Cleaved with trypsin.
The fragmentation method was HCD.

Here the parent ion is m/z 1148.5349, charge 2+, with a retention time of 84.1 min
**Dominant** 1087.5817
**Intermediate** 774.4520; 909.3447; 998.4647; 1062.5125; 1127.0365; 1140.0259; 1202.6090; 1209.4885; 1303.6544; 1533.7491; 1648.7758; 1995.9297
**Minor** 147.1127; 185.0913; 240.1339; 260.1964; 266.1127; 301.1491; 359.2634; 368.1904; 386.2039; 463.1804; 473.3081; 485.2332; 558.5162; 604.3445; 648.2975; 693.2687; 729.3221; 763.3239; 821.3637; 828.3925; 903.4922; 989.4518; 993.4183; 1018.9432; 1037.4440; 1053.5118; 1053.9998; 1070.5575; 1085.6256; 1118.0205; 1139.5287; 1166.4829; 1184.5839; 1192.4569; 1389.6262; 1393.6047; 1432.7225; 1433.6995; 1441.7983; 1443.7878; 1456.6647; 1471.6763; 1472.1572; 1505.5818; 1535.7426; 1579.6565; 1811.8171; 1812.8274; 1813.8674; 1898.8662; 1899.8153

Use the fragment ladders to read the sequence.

The 2+ precursor at m/z 1148.5349 corresponds to a neutral mass of 2295.055 Da.

y ions read from the C-terminal end; the starting point is water plus a proton (19.018):
y1 147.1127: +128.0949 = K
y2 260.1964: +113.0837 = L/I
y3 359.2634: +99.0670 = V
y4 473.3081: +114.0447 = N
y5 604.3445: +131.0364 = M
y7 774.4520: +170.1075 = a gap (could be A + V, or G + L/I, in either order)
y8 903.4922: +129.0402 = E
y10 1087.5817: +184.0895 = a gap (could be P + S, in either order)
y11 1202.6090: +115.0273 = D
y12 1303.6544: +101.0454 = T
y14 1533.7491: +230.0947 = a gap (could be E + T, or M + V, in either order)
y15 1648.7758: +115.0267 = D
y17 1898.8662: +250.0904 = a gap (could be S + Y, in either order)
y18 1995.9297: +97.0635 = P
How far from the last y ion to MH+? 300.13 = a gap (could be H + Y, or N + W, in either order)

Stepping through the b ions from the N-terminus, beginning from a proton (1.007):
b2 301.1491: +300.1418 = a gap (could be H + Y, or N + W, in either order)
b4 485.2332: +184.0841 = a gap (could be P + S, in either order)
b5 648.2975: +163.0643 = Y
b6 763.3239: +115.0264 = D
b8 993.4183: +230.0944 = a gap (could be E + T, or M + V, in either order)
b10 1209.4885: +216.0702 = a gap (could be D + T, or E + S, in either order)
b? 1579.6565: +370.1680 = residues left unassigned

The complement of y 1898.8662 lies 87.03 from b 485.2332: S
The complement of y 774.4520 lies 57.04 from b 1579.6565: G
The complement of y 604.3445 lies 113.07 from b 1579.6565: L/I

Putting the steps together: <gap 300.1418>PSYD<gap 230.0944>TD<gap 184.0895>EGLMNVLK. This is not a full sequence. L stands for leucine or isoleucine, which have the same mass.

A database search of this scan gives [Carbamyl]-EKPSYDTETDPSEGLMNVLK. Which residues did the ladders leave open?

300.1418: [Carbamyl]-EK, 300.143 by calculation
230.0944: TE, 230.090 by calculation
184.0895: PS, 184.085 by calculation
Calculated mass 2295.058 Da; observed 2295.055 Da.

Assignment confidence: 0.99
Fragment annotation: 147.1127 y1; 185.0913 internal PS; 260.1964 y2; 301.1491 b2; 359.2634 y3; 463.1804 internal PSYD; 473.3081 y4; 485.2332 b4; 604.3445 y5; 648.2975 b5; 693.2687 internal PSYDTE; 763.3239 b6; 774.4520 y7; 903.4922 y8; 989.4518 y18-H2O(2+); 993.4183 b8; 998.4647 y18(2+); 1018.9432 b18(2+); 1053.5118 y19-H2O(2+); 1053.9998 y19-NH3(2+); 1062.5125 y19(2+); 1070.5575 y10-NH3; 1087.5817 y10; 1139.5287 parent-H2O(2+); 1140.0259 parent-NH3(2+); 1184.5839 y11-H2O; 1192.4569 b10-NH3; 1202.6090 y11; 1209.4885 b10; 1303.6544 y12; 1505.5818 b13-NH3; 1533.7491 y14; 1579.6565 b14; 1648.7758 y15; 1811.8171 y16; 1812.8274 y16 13C; 1898.8662 y17; 1995.9297 y18